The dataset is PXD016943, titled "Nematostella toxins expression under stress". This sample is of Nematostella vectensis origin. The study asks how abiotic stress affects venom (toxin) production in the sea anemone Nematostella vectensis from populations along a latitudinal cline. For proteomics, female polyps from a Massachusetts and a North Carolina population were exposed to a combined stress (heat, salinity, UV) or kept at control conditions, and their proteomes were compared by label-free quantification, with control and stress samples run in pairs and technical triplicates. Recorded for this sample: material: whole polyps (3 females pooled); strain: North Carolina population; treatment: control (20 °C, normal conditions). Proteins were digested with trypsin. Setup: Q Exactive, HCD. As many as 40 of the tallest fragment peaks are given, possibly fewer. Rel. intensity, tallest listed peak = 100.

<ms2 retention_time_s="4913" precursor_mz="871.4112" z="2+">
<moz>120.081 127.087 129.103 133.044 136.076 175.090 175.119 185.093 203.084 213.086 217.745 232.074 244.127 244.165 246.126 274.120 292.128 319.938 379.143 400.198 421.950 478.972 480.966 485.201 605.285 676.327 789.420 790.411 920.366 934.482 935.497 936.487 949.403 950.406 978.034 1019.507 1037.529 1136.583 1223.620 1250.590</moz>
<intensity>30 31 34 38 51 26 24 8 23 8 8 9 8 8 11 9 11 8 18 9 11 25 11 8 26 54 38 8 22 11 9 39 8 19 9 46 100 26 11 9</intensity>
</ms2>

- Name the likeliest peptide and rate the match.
  AMSDNSVTFLANEQSK (99%)

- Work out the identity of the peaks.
  - y9, 1037.53
- y6, 676.33
- y9-H2O, 1019.51
- y8, 936.49
- y7, 789.42
- y1-H2O, 129.10
- immonium F, 120.08
- y5, 605.29
- a2, 175.09
- y10, 1136.58
- b2, 203.08
- y11, 1223.62

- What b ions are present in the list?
  b2.

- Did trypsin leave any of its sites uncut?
  No.

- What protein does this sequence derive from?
  EGF-like domain-containing protein (NEMVEDRAFT_v1g218117, A7SVI9), residues 79 to 94 (shared; other genes: 4).

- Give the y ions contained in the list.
  y5, y6, y7, y8, y9, y10 and y11.